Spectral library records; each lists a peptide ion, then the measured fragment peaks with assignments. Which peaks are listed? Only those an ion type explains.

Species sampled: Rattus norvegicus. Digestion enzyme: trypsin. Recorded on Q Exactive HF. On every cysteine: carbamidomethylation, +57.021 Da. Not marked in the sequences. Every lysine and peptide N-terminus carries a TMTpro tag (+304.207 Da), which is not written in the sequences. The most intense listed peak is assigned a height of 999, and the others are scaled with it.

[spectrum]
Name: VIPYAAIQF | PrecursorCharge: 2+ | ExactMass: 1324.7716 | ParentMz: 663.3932
120.081 ... 117 Imm-F
136.076 ... 48 Imm-Y
157.134 ... 61 int AI-28
166.086 ... 97 y(1)
185.129 ... 27 int AI
233.129 ... 33 int PY-28
242.150 ... 76 int IQ
261.124 ... 34 int PY
276.134 ... 329 y(2)-18
277.118 ... 220 y(2)-17
294.145 ... 62 y(2)
305.214 ... 59 tag ion
332.161 ... 113 int PYA
376.288 ... 64 a(1)
403.197 ... 38 int PYAA
404.283 ... 362 b(1)
489.372 ... 35 a(2)
517.367 ... 999 b(2)
614.420 ... 398 b(3)
749.488 ... 93 a(4)
777.483 ... 550 b(4)
820.525 ... 30 a(5)
848.520 ... 448 b(5)
891.563 ... 31 a(6)
919.557 ... 452 b(6)
1032.642 ... 33 b(7)
Reliability: confident

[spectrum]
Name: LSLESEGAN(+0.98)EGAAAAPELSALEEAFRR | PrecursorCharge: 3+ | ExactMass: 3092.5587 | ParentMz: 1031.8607
175.119 ... 29 y(1)
418.298 ... 27 b(1)
505.330 ... 12 b(2)
747.458 ... 40 b(4)
834.489 ... 17 b(5)
963.532 ... 25 b(6)
1020.554 ... 26 b(7)
1091.591 ... 31 b(8)
1191.647 ... 26 y(10)
1206.618 ... 36 b(9)
1335.660 ... 15 b(10)
1392.682 ... 28 b(11)
1400.719 ... 45 y(12)-17
1417.744 ... 88 y(12)
1463.718 ... 22 b(12)
1471.753 ... 12 y(13)-17
1488.782 ... 30 y(13)
1534.756 ... 13 b(13)
1559.817 ... 21 y(14)
1758.913 ... 49 y(17)
1869.938 ... 13 y(18)-18
1887.956 ... 128 y(18)
2131.041 ... 47 y(21)
2347.107 ... 42 y(23)
2476.159 ... 19 y(24)
2589.243 ... 23 y(25)
2676.275 ... 65 y(26)
3093.565 ... 999 prec
Reliability: confident

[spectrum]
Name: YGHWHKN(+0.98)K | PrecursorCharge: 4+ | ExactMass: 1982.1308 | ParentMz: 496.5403
110.071 ... 999 Imm-H
136.076 ... 67 Imm-Y
159.092 ... 251 Imm-W
305.215 ... 387 tag ion
440.283 ... 155 a(1)
451.320 ... 416 y(1)
468.277 ... 147 b(1)
525.299 ... 247 b(2)
566.347 ... 231 y(2)
634.363 ... 245 a(3)
662.358 ... 338 b(3)
820.444 ... 83 a(4)
848.438 ... 119 b(4)
998.648 ... 190 y(3)
1135.709 ... 270 y(4)
1321.787 ... 70 y(5)
1532.828 ... 64 b(7)
1983.134 ... 138 prec
Reliability: confident